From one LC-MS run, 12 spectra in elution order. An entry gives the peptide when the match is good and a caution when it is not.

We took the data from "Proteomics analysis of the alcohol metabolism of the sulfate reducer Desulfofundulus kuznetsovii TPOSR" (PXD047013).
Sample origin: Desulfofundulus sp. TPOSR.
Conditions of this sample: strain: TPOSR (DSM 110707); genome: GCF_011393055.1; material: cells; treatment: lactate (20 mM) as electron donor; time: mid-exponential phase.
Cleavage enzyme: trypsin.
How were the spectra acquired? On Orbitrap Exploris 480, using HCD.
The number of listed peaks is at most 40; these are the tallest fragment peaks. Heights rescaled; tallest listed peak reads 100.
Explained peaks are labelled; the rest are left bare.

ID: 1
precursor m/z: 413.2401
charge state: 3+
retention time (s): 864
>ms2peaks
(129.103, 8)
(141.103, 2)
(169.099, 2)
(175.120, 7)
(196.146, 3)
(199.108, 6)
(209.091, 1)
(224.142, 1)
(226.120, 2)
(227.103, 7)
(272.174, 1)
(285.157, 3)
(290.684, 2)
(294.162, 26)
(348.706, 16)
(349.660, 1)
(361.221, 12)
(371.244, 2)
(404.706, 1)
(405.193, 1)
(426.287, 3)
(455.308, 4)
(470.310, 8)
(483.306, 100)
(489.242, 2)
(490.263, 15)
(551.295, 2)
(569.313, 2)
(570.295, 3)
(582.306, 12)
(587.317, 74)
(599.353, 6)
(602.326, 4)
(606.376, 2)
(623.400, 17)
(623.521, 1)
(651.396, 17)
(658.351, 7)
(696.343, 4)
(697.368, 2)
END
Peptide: none found
Precursor neutral mass: 1236.698 Da

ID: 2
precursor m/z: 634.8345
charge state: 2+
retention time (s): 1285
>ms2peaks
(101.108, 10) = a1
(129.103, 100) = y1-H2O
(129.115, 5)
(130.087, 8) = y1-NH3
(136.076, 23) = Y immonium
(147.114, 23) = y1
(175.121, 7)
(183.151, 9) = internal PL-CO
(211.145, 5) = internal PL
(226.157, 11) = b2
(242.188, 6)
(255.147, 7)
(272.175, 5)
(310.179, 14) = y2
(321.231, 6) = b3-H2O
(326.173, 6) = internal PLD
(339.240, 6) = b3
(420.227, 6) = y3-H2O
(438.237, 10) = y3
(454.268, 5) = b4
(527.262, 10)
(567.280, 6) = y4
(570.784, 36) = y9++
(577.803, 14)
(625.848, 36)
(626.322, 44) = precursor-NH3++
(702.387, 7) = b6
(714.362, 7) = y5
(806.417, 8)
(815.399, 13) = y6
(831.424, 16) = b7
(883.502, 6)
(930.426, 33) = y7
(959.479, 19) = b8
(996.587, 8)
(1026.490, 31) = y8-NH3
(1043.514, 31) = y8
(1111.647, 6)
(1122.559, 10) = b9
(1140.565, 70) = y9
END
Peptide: KPLDTFEQYK (99%)
PTMs: none
Monoisotopic mass: 1267.6449 Da
Precursor neutral mass: 1267.654 Da
Order not shown by the fragments: none

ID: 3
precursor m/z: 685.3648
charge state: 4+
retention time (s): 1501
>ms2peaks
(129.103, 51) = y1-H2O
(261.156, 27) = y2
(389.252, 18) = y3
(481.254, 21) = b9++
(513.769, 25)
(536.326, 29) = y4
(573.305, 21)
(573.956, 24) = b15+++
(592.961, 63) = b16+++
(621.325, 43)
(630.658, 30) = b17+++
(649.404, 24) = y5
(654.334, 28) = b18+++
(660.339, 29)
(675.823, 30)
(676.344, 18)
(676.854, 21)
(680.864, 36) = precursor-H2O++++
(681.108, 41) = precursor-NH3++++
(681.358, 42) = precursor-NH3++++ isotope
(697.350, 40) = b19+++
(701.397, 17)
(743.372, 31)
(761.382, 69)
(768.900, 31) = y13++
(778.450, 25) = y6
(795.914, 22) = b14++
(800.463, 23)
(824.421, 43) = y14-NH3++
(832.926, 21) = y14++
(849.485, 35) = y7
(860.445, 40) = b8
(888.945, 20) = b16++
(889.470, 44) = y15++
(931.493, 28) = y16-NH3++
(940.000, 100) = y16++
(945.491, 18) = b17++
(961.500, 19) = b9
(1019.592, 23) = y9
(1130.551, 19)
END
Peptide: SR(me)E(me)TVSTATLQHNHEGLAELFKNK (80%)
Precursor neutral mass: 2737.430 Da

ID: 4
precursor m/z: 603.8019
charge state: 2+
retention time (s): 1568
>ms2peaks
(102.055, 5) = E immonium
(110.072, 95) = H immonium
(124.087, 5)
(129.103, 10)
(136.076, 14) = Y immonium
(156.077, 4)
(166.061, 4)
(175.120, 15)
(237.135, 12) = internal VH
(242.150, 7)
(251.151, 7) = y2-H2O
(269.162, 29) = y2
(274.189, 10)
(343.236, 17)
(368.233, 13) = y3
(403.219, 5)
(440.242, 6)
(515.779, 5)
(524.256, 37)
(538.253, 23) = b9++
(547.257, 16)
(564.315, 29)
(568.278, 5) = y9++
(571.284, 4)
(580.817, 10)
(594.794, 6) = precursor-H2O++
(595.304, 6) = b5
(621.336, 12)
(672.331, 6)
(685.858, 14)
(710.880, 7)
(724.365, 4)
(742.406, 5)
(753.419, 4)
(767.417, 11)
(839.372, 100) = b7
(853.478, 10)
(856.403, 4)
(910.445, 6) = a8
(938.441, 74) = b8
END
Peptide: AGYFREDVHL (99%)
PTMs: none
Monoisotopic mass: 1205.5829 Da
Precursor neutral mass: 1205.589 Da
Order not shown by the fragments: G2-R5, E6-D7

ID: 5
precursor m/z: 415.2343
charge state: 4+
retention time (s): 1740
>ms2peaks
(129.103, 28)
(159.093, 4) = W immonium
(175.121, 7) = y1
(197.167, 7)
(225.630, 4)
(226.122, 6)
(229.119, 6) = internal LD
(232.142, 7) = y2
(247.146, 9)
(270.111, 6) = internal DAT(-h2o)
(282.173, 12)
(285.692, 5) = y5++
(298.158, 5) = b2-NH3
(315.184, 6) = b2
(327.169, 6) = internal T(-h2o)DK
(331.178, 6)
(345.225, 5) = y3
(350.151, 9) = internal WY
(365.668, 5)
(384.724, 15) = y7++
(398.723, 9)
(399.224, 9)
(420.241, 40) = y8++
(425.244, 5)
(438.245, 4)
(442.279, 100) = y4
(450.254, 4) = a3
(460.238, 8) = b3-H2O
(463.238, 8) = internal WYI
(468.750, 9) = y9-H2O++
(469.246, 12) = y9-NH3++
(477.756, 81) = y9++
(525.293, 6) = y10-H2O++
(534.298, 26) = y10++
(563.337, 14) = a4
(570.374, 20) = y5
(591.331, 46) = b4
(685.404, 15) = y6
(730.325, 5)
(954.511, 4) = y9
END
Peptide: KWYILDAT(-h2o)DKPLGR (85%)
PTMs: dehydration on T8
Monoisotopic mass: 1656.8988 Da
Precursor neutral mass: 1656.908 Da
Order not shown by the fragments: K1-W2, Y3-I4

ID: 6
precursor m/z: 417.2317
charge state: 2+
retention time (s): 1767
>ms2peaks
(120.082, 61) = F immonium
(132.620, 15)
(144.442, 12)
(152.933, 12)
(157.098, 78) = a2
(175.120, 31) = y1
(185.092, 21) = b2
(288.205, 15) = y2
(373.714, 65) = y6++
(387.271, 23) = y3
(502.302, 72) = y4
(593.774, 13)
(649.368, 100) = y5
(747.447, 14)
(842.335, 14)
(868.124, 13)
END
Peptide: SPFDVLR (99%)
PTMs: none
Monoisotopic mass: 832.4443 Da
Precursor neutral mass: 832.449 Da
Order not shown by the fragments: none

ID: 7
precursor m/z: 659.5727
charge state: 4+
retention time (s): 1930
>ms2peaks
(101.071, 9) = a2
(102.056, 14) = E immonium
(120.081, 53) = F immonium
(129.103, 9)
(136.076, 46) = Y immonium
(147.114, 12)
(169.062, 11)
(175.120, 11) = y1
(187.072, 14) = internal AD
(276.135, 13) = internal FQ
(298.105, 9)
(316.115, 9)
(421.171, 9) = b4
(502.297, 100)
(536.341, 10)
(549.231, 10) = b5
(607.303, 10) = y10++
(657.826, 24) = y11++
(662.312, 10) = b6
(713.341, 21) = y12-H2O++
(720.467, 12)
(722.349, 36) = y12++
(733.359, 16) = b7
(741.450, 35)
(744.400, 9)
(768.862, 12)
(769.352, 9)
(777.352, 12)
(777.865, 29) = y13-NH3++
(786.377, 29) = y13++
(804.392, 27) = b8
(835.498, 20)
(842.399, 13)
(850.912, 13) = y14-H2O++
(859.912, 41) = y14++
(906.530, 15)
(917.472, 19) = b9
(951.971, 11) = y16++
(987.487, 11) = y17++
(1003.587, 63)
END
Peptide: AGYEQIAAIFQETADNEKEH(ox)AKR (35%)
Precursor neutral mass: 2634.262 Da

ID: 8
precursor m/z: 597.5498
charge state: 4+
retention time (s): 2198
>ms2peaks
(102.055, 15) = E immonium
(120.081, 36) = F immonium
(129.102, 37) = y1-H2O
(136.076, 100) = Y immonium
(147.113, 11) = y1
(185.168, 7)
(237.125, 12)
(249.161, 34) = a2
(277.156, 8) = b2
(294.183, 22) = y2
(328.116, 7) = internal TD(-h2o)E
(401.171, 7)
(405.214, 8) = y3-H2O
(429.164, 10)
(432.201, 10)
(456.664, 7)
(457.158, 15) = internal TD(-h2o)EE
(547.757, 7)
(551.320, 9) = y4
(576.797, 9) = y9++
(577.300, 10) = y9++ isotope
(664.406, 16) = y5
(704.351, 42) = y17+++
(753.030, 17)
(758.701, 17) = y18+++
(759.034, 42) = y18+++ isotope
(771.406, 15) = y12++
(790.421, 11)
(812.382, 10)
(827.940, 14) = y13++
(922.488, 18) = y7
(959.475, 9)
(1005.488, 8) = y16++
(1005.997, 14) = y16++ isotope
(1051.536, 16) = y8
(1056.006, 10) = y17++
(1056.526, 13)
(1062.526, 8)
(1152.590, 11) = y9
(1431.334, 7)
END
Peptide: IYTD(-h2o)EELKNFTEEELKEFK (35%); alternatively IYTDE(-h2o)ELKNFTEEELKEFK (20%); alternatively IYTDEE(-h2o)LKNFTEEELKEFK (20%); alternatively IYT(-h2o)DEELKNFTEEELKEFK (15%)
Precursor neutral mass: 2386.170 Da

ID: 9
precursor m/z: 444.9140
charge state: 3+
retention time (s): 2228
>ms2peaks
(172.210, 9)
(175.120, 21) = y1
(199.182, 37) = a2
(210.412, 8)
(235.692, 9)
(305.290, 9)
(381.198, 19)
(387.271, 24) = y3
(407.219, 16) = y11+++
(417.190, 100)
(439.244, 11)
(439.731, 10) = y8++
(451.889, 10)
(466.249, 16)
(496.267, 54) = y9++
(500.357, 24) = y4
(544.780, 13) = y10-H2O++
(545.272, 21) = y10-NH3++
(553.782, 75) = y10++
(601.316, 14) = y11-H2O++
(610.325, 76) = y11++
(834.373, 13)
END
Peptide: LLDLGAPDIIVR and a calcium ion in place of two protons (+37.947 Da), position not fixed by the fragments (90%)
Precursor neutral mass: 1331.720 Da

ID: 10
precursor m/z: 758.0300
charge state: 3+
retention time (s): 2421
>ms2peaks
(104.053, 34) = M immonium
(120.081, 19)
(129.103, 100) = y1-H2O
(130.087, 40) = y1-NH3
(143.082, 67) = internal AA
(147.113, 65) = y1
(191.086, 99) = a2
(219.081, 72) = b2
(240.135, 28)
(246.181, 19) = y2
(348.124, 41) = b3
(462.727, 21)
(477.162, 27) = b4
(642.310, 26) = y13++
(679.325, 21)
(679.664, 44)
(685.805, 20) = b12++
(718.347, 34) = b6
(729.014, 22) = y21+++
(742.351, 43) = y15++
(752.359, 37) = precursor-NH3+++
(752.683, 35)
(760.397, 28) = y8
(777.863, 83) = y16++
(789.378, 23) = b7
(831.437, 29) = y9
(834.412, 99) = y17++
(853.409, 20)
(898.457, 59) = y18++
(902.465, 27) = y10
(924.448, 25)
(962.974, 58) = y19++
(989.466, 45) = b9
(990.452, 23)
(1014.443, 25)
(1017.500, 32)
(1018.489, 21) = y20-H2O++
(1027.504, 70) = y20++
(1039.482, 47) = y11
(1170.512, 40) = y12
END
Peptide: SMEEKLAAEIMDAANNTGGAVK with a sodium ion in place of a proton (+21.982 Da); the site is not settled (90%)
Precursor neutral mass: 2271.068 Da

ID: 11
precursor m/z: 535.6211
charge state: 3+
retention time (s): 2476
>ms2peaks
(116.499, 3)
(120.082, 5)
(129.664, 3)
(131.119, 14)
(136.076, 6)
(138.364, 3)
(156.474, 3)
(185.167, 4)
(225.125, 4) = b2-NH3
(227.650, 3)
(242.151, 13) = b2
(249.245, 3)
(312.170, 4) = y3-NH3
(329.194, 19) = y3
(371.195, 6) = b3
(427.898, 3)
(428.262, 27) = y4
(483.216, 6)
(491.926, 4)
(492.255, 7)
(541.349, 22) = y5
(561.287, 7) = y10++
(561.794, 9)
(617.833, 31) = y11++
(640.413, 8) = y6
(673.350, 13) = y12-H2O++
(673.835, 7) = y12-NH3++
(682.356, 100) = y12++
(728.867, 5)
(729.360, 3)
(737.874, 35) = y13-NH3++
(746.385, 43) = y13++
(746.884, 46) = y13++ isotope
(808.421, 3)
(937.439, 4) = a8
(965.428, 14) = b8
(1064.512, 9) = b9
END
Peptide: LQELSGWEVLVGPR with a sodium ion in place of a proton (+21.982 Da) (unlocalised) (90%)
Precursor neutral mass: 1603.841 Da

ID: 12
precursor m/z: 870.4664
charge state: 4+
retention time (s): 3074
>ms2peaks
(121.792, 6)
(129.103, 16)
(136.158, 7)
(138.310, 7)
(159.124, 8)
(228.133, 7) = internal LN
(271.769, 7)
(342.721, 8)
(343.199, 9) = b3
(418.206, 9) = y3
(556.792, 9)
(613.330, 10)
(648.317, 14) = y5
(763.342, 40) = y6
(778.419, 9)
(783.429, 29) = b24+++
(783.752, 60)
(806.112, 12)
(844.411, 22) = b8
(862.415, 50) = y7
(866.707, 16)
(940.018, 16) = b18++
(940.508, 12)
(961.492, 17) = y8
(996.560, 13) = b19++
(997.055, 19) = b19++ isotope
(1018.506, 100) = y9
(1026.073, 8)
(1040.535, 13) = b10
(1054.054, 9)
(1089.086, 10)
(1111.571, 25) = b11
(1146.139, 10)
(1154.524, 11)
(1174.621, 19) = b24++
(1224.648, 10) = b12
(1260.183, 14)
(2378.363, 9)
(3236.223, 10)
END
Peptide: KVN(deam)GESLDPVALVEKLNALGGANGIGVVDMVENR (85%)
PTMs: deamidation on N3
Monoisotopic mass: 3477.8137 Da
Precursor neutral mass: 3477.836 Da
Order not shown by the fragments: K1-N3, G4-D8, P9-V10, V13-A18, G20-G24, M30-V31, E32-R34